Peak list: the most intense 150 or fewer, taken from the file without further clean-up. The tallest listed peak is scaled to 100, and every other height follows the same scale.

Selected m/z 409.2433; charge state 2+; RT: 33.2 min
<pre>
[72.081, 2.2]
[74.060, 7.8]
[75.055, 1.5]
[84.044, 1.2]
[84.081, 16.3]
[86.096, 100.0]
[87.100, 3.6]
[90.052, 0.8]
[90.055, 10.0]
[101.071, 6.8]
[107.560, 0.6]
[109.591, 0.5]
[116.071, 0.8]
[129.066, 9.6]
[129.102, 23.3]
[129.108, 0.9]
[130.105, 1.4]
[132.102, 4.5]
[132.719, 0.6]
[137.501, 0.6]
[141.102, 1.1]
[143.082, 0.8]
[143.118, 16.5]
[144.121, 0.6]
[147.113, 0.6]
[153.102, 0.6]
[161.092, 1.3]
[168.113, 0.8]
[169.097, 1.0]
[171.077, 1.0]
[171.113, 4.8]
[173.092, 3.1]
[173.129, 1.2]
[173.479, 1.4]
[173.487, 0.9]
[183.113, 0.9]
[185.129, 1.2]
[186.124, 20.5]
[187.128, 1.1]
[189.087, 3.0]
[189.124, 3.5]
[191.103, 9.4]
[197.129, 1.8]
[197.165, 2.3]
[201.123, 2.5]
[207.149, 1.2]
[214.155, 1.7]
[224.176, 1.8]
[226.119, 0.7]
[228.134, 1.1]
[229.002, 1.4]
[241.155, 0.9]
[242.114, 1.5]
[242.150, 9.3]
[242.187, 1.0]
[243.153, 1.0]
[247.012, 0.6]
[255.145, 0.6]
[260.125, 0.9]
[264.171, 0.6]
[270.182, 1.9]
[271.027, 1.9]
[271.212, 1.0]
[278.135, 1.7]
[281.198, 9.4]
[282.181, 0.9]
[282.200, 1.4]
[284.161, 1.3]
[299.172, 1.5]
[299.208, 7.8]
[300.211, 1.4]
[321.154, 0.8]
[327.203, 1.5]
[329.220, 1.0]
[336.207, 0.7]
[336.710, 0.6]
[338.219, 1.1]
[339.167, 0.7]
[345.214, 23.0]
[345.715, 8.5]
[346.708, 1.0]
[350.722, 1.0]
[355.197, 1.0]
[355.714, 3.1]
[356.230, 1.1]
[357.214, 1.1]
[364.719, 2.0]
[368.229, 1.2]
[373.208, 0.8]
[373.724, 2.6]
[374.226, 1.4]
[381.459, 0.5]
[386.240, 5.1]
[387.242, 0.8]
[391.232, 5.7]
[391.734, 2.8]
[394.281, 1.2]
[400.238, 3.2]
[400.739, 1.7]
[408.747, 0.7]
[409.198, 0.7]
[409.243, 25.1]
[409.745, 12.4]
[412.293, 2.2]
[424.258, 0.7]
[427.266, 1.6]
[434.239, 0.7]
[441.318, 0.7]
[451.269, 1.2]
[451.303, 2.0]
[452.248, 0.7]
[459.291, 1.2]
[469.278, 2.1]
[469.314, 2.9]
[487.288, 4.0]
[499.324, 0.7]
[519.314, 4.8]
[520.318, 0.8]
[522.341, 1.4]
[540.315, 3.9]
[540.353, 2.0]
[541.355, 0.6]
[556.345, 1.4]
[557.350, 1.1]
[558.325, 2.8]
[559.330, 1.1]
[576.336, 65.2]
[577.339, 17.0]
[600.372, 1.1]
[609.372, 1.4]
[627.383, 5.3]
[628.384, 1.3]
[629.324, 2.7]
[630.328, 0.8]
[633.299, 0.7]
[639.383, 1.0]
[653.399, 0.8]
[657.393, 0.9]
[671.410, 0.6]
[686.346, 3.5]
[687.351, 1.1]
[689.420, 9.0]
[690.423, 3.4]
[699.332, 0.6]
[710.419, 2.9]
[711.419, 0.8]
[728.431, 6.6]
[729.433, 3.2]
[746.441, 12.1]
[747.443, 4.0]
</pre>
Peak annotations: 74.060 imm T, 84.081 imm K-NH3, 86.096 imm L/I, 87.100 imm L/I 13C, 90.055 y1, 101.071 a2, 129.066 b2, 143.118 internal-GI-CO, 144.121 internal-GI-CO 13C, 161.092 internal-ST-CO, 171.077 internal-ST-H2O, 171.113 internal-GI, 173.092 y2-H2O, 173.129 internal-LS-CO, 183.113 internal-LS-H2O, 186.124 internal-GK, 187.128 internal-GK 13C, 189.087 internal-ST, 191.103 y2, 201.123 internal-LS, 214.155 a3, 228.134 internal-GIG, 242.150 b3, 242.187 internal-KL, 243.153 b3 13C, 260.125 y3-H2O, 278.135 y3, 299.172 b4, 299.208 internal-IGK, 300.211 internal-IGK 13C, 329.220 internal-KLS, 336.207 y7-H2O(2+), 345.214 y7(2+), 345.715 y7(2+) 13C, 355.714 b8-H2O(2+), 356.230 internal-GIGK, 364.719 b8(2+), 373.208 y4-H2O, 373.724 y8(2+), 374.226 y8(2+) 13C, 386.240 internal-GKLS, 387.242 internal-GKLS 13C, 400.238 prec-H2O(2+), 400.739 prec-H2O(2+) 13C, 409.243 prec(2+), 409.745 prec(2+) 13C, 412.293 internal-IGKL, 427.266 b5, 519.314 y5, 520.318 y5 13C, 522.341 b6-H2O, 540.353 b6, 541.355 b6 13C, 558.325 y6-H2O, 559.330 y6-H2O 13C, 576.336 y6, 577.339 y6 13C, 609.372 b7-H2O, 627.383 b7, 628.384 b7 13C, 671.410 y7-H2O, 689.420 y7, 690.423 y7 13C, 710.419 b8-H2O, 711.419 b8-H2O 13C, 728.431 b8, 729.433 b8 13C, 746.441 y8, 747.443 y8 13C
Sequences that fit:
  AGIGKLSTA - 99%
Precursor error: +1.9 ppm; Stretches of unproven order: none

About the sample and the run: The sample was obtained from Homo sapiens. Sample conditions: run type: fraction series; strain: SK-N-MC expressing HLA-A*02:01; material: cells; health: Ewing sarcoma; treatment: interferon gamma; dose: 100 IU/mL; time: 24 h; extract: HLA class I peptides (bb7.2 immunoprecipitation); fraction: 2. Prep note: protease digestion skipped. Setup: Orbitrap Fusion, HCD.